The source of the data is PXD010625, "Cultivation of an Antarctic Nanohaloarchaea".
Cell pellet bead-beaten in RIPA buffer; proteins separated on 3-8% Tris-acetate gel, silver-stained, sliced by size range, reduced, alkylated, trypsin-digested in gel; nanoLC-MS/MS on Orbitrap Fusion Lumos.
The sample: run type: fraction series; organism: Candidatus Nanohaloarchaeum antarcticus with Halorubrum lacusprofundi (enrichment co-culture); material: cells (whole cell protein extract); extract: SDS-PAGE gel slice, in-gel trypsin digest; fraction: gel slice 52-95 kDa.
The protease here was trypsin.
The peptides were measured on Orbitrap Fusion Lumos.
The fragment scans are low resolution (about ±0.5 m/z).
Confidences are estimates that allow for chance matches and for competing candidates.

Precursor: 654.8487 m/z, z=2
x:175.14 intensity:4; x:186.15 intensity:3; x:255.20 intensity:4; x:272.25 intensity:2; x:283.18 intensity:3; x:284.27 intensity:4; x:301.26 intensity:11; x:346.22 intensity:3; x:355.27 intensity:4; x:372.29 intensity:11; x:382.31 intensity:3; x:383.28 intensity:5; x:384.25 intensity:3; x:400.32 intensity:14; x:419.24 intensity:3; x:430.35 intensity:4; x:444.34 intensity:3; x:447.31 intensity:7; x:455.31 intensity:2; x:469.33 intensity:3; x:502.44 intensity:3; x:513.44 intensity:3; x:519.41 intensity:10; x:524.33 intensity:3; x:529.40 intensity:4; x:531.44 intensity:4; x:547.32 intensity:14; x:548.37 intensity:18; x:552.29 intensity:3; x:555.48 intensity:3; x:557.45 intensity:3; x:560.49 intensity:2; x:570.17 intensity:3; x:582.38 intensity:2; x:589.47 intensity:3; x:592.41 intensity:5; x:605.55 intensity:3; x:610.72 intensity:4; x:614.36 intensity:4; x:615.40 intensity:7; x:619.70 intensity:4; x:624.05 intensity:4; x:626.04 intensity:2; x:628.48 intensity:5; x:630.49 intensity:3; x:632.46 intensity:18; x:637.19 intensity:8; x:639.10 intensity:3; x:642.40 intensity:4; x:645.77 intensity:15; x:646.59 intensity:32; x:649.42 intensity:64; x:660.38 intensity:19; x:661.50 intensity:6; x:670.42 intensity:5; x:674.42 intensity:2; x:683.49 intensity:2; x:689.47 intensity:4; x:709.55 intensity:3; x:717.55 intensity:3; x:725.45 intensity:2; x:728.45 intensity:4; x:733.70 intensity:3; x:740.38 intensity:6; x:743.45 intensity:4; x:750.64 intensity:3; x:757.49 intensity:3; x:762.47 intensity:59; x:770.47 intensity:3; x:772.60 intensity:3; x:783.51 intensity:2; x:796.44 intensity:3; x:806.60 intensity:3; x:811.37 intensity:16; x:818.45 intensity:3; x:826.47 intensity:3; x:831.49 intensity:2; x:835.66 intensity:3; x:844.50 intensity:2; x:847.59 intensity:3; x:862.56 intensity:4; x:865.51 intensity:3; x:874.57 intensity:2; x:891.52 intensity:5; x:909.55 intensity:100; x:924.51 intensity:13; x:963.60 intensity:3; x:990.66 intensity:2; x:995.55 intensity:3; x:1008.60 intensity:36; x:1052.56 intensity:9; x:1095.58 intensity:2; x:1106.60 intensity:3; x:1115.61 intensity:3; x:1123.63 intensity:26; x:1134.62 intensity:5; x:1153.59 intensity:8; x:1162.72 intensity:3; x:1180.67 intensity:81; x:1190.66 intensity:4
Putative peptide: KGDVFITTTGNR
Confidence: confident, 99%
Mods: none; Calculated mass: 1307.6834 Da; Mass error: -0.4 ppm; Explained intensity: 67%; Bonds covered: 10 of 11
Ions assigned:
y1 175.14
b2 186.15
y2-NH3 272.25
b3-H2O 283.18
b3-NH3 284.27
b3 301.26
y3 346.22
a4 372.29
b4-H2O 382.31
b4-NH3 383.28
b4 400.32
y4 447.31
a5 519.41
b5-H2O 529.40
b5 547.32
y5 548.37
a6 or y6-NH3 632.46
b6-H2O 642.40
precursor-H2O 2+ 645.77
y6 649.42
b6 660.38
b6 isotope 661.50
b7-H2O 743.45
y7 762.47
b8-H2O 844.50
b8 862.56
y8-H2O 891.52
y8 909.55
b9 963.60
y9-H2O 990.66
y9 1008.60
y10 1123.63
b11 1134.62
y11-H2O 1162.72
y11 1180.67